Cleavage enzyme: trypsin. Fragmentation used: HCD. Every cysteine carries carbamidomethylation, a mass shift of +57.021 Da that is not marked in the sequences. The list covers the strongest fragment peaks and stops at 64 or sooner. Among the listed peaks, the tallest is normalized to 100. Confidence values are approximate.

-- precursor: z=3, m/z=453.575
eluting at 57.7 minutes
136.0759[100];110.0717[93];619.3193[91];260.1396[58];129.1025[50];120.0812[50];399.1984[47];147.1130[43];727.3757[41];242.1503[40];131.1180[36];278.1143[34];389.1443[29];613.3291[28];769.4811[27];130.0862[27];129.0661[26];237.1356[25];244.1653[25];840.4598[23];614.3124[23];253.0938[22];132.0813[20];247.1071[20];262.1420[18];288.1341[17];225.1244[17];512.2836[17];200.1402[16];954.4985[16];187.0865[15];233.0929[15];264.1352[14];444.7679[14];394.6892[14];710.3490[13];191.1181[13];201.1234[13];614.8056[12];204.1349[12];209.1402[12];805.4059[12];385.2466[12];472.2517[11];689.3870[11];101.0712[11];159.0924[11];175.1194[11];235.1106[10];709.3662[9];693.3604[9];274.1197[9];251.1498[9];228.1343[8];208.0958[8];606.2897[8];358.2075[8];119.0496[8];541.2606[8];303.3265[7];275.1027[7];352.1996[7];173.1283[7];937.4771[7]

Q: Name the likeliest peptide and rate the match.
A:
  IQYNLNTLHDK (99%)

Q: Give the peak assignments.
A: immonium Q (101.0712) | immonium H (110.0717) | y1-H2O+ (129.1025) | y1-NH3+ (130.0862) | immonium Y (136.0759) | y1+ (147.1130) | int(NL-CO) (200.1402) | b2-NH3+ (225.1244) | int(NL) (228.1343) | b2+ (242.1503) | int(LH) (251.1498) | int(HD) (253.0938) | y2+ (262.1420) | int(YN) (278.1143) | int(TLH) (352.1996) | y3+ (399.1984) | y4+ (512.2836) | y5+ (613.3291) | y10-H2O++ (614.3124) | y10-NH3++ (614.8056) | y6-H2O+ (709.3662) | y6-NH3+ (710.3490) | y6+ (727.3757) | y7+ (840.4598) | y8-NH3+ (937.4771) | y8+ (954.4985)

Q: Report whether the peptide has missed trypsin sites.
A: Zero missed sites.

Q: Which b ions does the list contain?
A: b2.

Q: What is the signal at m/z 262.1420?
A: The peak at m/z 262.1420 is assigned to y2+, which represents the last 2 residues (DK), charge 1+.

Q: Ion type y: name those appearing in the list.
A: y1, y2, y3, y4, y5, y6, y7 and y8.